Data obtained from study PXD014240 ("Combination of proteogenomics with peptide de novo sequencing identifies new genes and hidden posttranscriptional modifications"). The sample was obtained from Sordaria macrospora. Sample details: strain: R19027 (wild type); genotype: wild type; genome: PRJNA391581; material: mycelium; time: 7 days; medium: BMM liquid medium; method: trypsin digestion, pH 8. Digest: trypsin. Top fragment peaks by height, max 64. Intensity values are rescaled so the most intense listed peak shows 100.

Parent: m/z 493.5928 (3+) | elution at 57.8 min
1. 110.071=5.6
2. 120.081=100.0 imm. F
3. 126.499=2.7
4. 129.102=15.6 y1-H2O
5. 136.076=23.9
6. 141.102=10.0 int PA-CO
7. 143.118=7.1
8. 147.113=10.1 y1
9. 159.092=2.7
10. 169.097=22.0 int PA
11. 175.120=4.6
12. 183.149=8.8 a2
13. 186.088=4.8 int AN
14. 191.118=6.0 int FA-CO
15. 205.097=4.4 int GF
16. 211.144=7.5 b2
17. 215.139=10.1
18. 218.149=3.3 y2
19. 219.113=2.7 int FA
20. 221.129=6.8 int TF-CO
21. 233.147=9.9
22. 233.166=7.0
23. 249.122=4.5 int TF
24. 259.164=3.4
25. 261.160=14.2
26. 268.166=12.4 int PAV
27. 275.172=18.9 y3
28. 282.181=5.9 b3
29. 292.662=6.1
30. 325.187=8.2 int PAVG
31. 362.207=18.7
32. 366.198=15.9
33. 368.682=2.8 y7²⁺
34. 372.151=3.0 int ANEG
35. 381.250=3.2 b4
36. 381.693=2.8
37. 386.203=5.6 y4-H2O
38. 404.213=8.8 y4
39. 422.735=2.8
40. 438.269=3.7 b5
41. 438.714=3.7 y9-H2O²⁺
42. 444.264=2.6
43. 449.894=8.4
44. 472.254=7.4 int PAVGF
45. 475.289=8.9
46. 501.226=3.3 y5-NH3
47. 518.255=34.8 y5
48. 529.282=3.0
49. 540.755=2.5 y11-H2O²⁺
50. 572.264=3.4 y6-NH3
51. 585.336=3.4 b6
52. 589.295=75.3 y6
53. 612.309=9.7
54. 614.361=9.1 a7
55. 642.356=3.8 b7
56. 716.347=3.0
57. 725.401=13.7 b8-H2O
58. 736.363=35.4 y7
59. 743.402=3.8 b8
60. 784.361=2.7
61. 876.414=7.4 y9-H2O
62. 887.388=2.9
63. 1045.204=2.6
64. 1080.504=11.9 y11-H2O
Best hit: IPAVGFGTFANEGAK [confident]
Modified residues: none; Calculated mass: 1477.7565 Da; Error: +0.0 ppm; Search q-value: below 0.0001; Protein match: NADP-dependent oxidoreductase domain-containing protein (SMACR_05610, A0A8S8ZPD0); Location: 19-33; Neutral mass: 1477.757 Da; Stretches of unproven order: I1-P2